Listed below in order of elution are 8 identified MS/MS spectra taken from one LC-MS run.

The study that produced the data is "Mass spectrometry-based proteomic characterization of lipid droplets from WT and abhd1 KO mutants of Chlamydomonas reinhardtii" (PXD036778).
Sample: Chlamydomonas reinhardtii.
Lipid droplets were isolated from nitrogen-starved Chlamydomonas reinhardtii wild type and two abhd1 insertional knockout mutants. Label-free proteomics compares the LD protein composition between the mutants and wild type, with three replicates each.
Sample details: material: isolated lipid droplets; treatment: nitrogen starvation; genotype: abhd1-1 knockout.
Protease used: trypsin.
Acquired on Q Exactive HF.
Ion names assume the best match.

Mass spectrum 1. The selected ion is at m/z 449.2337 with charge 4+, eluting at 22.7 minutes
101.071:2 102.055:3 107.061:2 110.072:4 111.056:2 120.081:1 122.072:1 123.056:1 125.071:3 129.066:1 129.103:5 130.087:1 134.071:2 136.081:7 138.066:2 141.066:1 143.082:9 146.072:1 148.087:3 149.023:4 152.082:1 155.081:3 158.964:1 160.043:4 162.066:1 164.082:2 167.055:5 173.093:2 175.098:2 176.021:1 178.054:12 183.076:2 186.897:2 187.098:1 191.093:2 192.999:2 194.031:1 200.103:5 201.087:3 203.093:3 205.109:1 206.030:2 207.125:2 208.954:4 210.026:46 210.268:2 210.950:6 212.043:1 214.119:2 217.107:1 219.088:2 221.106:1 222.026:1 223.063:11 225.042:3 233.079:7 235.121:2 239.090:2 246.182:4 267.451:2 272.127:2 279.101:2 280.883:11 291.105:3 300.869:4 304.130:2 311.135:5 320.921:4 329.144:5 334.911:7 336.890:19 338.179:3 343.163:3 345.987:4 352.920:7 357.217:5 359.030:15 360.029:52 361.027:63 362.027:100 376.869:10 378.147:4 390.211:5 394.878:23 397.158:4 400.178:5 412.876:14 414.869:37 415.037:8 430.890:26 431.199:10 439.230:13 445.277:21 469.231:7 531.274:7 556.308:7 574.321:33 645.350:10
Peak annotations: 101.071: immonium Q, 102.055: immonium E, 110.072: immonium H, 125.071: b(2)-H2O, 129.103: y(1)-H2O, 130.087: y(1)-NH3, 143.082: b(2), 214.119: b(3), 246.182: y(2), 343.163: b(4), 357.217: y(3)-NH3, 445.277: y(4), 556.308: y(5)-H2O, 574.321: y(5), 645.350: y(6)
Candidates:
- AAAEQHKAAAEAAEAQVK (prob. 0.90)
Modifications: none
Molecular formula: C75H124N24O27
Calculated mass: 1792.9068 Da
Bond coverage: 7 of 17

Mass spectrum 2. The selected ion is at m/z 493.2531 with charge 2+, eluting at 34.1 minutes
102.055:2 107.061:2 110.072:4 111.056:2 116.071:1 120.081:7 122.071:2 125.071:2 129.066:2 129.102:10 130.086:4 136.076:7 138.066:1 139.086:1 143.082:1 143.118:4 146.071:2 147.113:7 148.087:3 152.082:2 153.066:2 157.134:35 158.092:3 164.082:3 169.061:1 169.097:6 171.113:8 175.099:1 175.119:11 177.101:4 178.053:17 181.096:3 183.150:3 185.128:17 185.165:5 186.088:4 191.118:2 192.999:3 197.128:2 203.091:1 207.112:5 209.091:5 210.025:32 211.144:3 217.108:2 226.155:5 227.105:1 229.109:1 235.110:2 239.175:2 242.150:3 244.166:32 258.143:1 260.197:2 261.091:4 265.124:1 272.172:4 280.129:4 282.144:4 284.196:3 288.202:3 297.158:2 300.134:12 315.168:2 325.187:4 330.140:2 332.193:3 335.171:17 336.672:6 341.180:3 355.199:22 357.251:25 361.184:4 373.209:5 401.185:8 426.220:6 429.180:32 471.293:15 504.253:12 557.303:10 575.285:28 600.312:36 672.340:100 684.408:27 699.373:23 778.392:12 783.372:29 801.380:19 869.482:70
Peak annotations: 102.055: immonium E, 129.102: y(1)-H2O, 130.086: y(1)-NH3, 147.113: y(1), 157.134: a(2), 185.128: b(2), 226.155: y(2)-H2O, 244.166: y(2), 336.672: y(6) 2+, 355.199: y(3)-H2O, 373.209: y(3), 429.180: internal-EPAM, 504.253: y(4), 575.285: y(5), 672.340: y(6), 783.372: y(7)-H2O, 801.380: y(7)
Candidates:
- AIEPAMEPK (prob. 0.99)
Modifications: none
Molecular formula: C43H72N10O14S
Calculated mass: 984.4950 Da
Bond coverage: 7 of 8
Another precursor seems to contribute: IGQNVNPIK [z=2] - 171.113: b(2), 260.197: y(2), 357.251: y(3), 471.293: y(4), 684.408: y(6), 869.482: y(8)

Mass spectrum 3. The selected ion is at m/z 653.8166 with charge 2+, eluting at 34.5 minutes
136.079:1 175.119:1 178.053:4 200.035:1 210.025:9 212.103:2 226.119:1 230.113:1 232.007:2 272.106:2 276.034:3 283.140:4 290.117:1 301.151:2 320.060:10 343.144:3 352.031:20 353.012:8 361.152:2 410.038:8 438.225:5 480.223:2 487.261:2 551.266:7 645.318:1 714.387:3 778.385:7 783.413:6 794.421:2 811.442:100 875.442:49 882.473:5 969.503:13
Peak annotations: 175.119: y(1), 226.119: internal-APG, 272.106: internal-AMS-H2O, 290.117: internal-AMS, 343.144: b(4)-H2O, 361.152: b(4), 438.225: y(9) 2+, 480.223: y(4), 487.261: y(5)-CH4SO, 551.266: y(5), 714.387: y(8)-CH4SO, 778.385: y(8), 811.442: y(9)-CH4SO, 875.442: y(9), 882.473: y(10)-CH4SO
Candidates:
- AAMSAPGAVAGM(ox)TR (prob. 0.90)
Modifications: oxidation on M12
Molecular formula: C52H91N17O18S2
Calculated mass: 1305.6169 Da
Bond coverage: 6 of 13

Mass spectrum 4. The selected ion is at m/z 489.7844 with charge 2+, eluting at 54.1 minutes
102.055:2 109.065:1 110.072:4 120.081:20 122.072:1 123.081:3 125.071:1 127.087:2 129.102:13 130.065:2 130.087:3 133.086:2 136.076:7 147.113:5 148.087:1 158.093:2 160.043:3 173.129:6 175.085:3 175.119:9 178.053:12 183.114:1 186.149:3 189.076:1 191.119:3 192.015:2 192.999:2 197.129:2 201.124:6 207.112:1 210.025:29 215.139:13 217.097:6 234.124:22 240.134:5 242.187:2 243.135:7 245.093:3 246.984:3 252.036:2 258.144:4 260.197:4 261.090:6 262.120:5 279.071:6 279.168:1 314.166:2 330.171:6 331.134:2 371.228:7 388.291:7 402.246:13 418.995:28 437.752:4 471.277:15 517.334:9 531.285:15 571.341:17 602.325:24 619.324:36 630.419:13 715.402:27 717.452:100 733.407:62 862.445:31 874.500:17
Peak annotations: 102.055: immonium E, 120.081: immonium F, 129.102: y(1)-H2O, 130.087: y(1)-NH3, 147.113: y(1), 234.124: a(2), 242.187: y(2)-H2O, 245.093: b(2)-NH3, 260.197: y(2), 262.120: b(2), 371.228: internal-LEK, 388.291: y(3), 517.334: y(4), 630.419: y(5), 717.452: y(6)
Candidates:
- NFSLEKLK (prob. 0.99)
Modifications: none
Molecular formula: C45H75N11O13
Calculated mass: 977.5546 Da
Bond coverage: 6 of 7

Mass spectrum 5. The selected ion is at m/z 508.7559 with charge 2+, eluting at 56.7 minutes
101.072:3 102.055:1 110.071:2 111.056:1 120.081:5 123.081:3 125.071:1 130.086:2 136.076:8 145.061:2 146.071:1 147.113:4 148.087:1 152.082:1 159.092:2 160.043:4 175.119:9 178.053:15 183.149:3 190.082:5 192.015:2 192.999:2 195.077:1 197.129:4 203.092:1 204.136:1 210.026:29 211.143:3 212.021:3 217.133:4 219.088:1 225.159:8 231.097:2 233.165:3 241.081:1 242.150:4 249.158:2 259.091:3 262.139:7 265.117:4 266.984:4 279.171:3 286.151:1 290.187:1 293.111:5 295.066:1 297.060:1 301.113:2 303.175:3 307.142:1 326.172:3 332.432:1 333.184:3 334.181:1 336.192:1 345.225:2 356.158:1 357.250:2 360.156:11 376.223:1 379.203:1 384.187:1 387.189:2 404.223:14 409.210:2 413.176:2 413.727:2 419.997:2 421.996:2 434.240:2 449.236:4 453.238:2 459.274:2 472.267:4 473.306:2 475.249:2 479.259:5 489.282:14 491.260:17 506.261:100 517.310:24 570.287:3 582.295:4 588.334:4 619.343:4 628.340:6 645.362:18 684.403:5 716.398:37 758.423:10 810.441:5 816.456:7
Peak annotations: 101.072: immonium Q, 120.081: immonium F, 130.086: y(1)-NH3, 145.061: a(2), 147.113: y(1), 262.139: y(2), 301.113: b(3), 360.156: internal-PFD, 409.210: y(3), 413.727: y(7)-H2O 2+, 506.261: y(4), 619.343: y(5), 716.398: y(6)
Candidates:
- DGQPLPFDK (prob. 0.99)
Modifications: none
Molecular formula: C46H69N11O15
Calculated mass: 1015.4975 Da
Bond coverage: 6 of 8

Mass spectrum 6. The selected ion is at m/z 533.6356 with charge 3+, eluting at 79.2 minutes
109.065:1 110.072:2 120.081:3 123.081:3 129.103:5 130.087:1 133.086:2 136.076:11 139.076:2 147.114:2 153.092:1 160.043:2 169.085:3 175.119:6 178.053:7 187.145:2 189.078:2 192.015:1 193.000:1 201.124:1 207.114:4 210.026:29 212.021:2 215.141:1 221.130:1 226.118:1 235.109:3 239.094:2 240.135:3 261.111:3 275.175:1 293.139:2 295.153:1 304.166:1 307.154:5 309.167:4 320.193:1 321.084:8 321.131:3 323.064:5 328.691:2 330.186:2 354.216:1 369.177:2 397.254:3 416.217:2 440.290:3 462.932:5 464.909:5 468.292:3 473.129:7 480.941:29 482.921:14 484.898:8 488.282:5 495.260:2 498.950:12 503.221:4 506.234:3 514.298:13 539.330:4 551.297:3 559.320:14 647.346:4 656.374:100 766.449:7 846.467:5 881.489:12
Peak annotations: 175.119: y(1), 240.135: internal-PAA, 304.166: y(2), 328.691: y(6) 2+, 488.282: y(4), 559.320: y(5), 656.374: y(6), 766.449: b(7)-CH4SO
Candidates:
- VKVLENM(ox)LPAALER (prob. 0.90)
Modifications: oxidation on M7
Molecular formula: C70H123N19O21S
Calculated mass: 1597.8862 Da
Bond coverage: 5 of 13

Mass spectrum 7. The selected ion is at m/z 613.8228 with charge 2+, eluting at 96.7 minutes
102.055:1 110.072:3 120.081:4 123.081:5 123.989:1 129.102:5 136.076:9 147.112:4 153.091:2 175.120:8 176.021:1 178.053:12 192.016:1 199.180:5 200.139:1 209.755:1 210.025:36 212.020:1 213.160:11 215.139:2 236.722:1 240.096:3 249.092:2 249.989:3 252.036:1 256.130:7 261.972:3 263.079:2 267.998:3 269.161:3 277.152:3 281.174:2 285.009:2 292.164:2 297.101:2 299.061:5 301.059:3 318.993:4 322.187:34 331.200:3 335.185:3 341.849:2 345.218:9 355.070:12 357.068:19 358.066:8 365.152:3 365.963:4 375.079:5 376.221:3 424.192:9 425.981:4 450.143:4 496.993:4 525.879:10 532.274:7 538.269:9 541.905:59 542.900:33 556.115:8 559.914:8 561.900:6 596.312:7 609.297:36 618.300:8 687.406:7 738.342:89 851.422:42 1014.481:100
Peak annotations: 102.055: immonium E, 120.081: immonium F, 136.076: immonium Y, 175.120: y(1), 213.160: b(2), 322.187: y(2), 376.221: b(3), 538.269: y(4), 609.297: y(5), 738.342: y(6), 851.422: y(7), 1014.481: y(8)
Candidates:
- VLYIEATDFR (prob. 0.99)
Modifications: none
Molecular formula: C57H87N13O17
Calculated mass: 1225.6343 Da
Bond coverage: 7 of 9

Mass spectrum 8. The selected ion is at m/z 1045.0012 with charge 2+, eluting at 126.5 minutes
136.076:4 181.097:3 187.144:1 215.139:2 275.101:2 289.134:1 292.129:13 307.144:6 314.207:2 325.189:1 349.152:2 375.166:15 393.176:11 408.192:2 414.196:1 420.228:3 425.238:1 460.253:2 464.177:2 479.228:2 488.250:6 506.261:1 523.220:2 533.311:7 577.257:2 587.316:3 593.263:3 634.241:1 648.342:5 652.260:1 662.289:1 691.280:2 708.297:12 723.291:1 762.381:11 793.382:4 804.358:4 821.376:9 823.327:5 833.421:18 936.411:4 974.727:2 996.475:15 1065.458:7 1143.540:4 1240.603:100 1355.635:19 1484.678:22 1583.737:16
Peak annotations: 136.076: immonium Y, 187.144: internal-TL-CO, 215.139: internal-TL, 275.101: b(2)-NH3, 289.134: y(2)-H2O, 292.129: b(2), 307.144: y(2), 314.207: internal-TLV, 349.152: internal-YAN, 375.166: b(3)-H2O, 393.176: b(3), 408.192: internal-PFY, 414.196: internal-ANDL, 420.228: y(3), 464.177: internal-YAND, 479.228: internal-PFYA, 488.250: b(4)-H2O, 506.261: b(4), 523.220: internal-DPFY, 533.311: y(4), 587.316: b(5)-H2O, 648.342: y(5), 708.297: internal-PFYAND, 762.381: y(6), 833.421: y(7), 996.475: y(8), 1143.540: y(9), 1240.603: y(10), 1355.635: y(11), 1484.678: y(12), 1583.737: y(13)
Candidates:
- YQTLVEDPFYANDLIC(cam)K (prob. 0.99)
Modifications: carbamidomethylation on C16
Molecular formula: C95H141N21O30S
Calculated mass: 2087.9874 Da
Bond coverage: 14 of 16